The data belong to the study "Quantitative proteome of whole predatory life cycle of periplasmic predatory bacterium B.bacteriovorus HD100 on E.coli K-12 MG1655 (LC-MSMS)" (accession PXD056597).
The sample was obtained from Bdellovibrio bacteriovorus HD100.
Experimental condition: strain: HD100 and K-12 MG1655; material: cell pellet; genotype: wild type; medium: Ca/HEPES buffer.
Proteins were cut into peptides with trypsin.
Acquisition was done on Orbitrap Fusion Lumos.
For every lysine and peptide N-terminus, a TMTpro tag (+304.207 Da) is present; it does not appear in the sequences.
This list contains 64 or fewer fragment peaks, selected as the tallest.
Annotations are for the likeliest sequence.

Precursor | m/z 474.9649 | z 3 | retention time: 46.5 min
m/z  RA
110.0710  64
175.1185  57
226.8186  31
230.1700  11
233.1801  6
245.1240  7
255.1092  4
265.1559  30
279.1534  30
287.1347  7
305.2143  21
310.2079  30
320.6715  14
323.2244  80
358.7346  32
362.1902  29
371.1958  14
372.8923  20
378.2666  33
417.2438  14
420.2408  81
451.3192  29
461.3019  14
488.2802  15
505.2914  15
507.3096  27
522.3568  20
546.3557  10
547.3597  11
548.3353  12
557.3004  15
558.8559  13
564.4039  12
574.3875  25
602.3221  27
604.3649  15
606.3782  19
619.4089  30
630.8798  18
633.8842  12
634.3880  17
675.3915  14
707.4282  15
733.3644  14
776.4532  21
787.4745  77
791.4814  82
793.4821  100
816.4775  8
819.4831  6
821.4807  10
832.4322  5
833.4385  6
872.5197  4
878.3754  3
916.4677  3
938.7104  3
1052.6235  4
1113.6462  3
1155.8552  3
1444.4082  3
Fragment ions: 451.3192: y1, 522.3568: y2, 619.4089: y3, 310.2079: y3²⁺, 358.7346: y4²⁺, 507.3096: b2, 606.3782: b3, 707.4282: b4, 378.2666: a1, 305.2143: whole tag
Peptide call: TTVTPPAK (99%)
PTMs: only the fixed ones; Chemical formula: C52[13C]14H113N11[15N]4O18; Calculated monoisotopic mass: 1421.8739 Da; Precursor mass error: -0.7 ppm; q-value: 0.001; Protein: Putative soluble lytic transglycosylase (mltE, Q6MNV6); Measured neutral mass: 1421.873 Da